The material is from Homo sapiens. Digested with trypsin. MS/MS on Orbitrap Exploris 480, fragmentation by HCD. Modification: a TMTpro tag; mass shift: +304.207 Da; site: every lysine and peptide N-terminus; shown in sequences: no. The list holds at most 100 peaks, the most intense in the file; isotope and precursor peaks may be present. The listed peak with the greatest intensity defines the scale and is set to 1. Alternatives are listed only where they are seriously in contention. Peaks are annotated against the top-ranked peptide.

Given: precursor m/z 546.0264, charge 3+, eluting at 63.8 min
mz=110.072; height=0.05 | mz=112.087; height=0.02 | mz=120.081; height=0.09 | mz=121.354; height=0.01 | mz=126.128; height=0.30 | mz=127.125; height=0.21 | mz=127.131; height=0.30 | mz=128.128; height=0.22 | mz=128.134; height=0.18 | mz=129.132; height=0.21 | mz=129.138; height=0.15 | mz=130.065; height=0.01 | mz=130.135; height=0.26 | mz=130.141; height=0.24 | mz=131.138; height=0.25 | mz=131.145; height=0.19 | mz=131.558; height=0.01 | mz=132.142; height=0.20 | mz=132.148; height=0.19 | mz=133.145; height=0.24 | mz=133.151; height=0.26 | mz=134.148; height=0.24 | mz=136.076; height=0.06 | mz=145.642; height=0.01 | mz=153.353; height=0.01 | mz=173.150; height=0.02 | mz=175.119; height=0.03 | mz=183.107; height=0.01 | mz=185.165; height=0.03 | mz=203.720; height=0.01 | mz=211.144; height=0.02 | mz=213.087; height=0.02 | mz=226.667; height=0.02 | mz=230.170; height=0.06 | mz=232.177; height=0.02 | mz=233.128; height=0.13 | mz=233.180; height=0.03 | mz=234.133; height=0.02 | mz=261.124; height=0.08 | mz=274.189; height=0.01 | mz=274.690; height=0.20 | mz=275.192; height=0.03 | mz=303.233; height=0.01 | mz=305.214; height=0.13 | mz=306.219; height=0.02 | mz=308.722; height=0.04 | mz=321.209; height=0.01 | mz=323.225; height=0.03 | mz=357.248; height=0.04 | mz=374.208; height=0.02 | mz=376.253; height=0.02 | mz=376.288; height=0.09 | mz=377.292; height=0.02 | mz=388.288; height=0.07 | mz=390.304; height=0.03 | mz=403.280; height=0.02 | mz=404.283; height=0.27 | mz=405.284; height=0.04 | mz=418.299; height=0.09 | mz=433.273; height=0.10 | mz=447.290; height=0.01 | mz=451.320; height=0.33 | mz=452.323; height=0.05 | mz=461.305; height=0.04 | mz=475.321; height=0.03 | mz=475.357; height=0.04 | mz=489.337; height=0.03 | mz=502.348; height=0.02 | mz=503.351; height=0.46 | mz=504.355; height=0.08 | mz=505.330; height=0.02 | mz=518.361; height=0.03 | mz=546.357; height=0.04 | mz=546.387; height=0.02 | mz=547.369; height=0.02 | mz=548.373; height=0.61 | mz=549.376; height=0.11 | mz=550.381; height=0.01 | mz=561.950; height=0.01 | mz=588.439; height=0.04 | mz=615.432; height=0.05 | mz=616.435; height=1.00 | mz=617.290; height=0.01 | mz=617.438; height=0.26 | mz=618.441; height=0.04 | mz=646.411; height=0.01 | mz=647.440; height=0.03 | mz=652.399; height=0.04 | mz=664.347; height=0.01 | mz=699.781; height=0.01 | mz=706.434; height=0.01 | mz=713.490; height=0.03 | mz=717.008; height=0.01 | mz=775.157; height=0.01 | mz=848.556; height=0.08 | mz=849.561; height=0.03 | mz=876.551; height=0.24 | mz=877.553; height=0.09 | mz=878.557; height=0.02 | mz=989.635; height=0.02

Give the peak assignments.
126.128: reporter ion; 127.125: reporter ion; 127.131: reporter ion; 128.128: reporter ion; 128.134: reporter ion; 129.132: reporter ion; 129.138: reporter ion; 130.135: reporter ion; 130.141: reporter ion; 131.138: reporter ion; 131.145: reporter ion; 132.142: reporter ion; 132.148: reporter ion; 133.145: reporter ion; 133.151: reporter ion; 134.148: reporter ion; 136.076: imm. Y; 211.144: internal LP; 233.128: internal PY-CO; 234.133: internal PY-CO 13C; 261.124: internal PY; 274.690: y2^2; 275.192: y2^2 13C; 305.214: intact tag; 306.219: intact tag 13C; 374.208: internal LPY; 376.288: a1; 377.292: a1 13C; 404.283: b1; 405.284: b1 13C; 451.320: y1; 452.323: y1 13C; 475.357: a2; 503.351: b2; 504.355: b2 13C; 548.373: y2; 549.376: y2 13C; 550.381: y2 13C2; 588.439: a3; 616.435: b3; 617.438: b3 13C; 618.441: b3 13C2; 647.440: y3; 713.490: b4; 848.556: a5; 849.561: a5 13C; 876.551: b5; 877.553: b5 13C; 878.557: b5 13C2; 989.635: b6

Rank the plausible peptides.
* VVLPYLVPK: very high, 99%

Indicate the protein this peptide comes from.
Stalled ribosome sensor GCN1 (GCN1, Q92616), residues 2075 to 2083.

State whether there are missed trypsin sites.
The peptide contains none.

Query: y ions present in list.
y1, y2 and y3.